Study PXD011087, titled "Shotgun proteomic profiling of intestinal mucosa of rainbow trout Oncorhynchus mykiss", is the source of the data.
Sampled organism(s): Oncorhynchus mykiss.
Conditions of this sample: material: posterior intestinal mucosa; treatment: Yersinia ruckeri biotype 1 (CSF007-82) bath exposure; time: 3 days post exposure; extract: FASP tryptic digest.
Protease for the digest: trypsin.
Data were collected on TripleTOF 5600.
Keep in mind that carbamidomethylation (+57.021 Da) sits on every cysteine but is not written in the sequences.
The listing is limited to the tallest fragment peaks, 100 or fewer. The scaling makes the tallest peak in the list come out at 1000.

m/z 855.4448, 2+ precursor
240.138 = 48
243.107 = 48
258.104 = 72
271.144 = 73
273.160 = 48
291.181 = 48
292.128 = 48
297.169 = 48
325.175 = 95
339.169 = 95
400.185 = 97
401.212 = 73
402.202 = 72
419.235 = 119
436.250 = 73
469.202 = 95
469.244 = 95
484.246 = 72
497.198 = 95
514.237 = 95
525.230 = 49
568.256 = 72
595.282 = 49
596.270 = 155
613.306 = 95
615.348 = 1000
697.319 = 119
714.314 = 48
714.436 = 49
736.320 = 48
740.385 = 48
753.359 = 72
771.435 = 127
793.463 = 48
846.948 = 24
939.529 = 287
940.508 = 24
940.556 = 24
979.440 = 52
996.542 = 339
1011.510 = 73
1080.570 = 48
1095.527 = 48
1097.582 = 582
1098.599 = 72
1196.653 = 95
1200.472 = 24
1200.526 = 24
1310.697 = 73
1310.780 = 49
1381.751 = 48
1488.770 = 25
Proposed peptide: GAEAANVTGPAGVPVQGSK (99%)
Chemical formula: C72H120N22O26; Theoretical neutral mass: 1708.8744 Da; Explained intensity: 68%; Bonds covered: 9 of 18; Observed mass: 1708.875 Da; Residues the ladder does not order: G1-E3, P10-A11, G12-V13, P14-K19
Labelled peaks:
- 258.104: b3+
- 273.160: y3-H2O+
- 400.185: b5+
- 401.212: y4-H2O+
- 402.202: y4-NH3+
- 497.198: b6-NH3+
- 595.282: b7-H2O+
- 596.270: b7-NH3+
- 613.306: b7+
- 615.348: y6+
- 697.319: b8-NH3+
- 753.359: b9-H2O+
- 771.435: y8+
- 939.529: y10+
- 979.440: b12-NH3+
- 996.542: y11+
- 1080.570: y12-NH3+
- 1095.527: b13+
- 1097.582: y12+
- 1196.653: y13+
- 1310.697: y14+
- 1381.751: y15+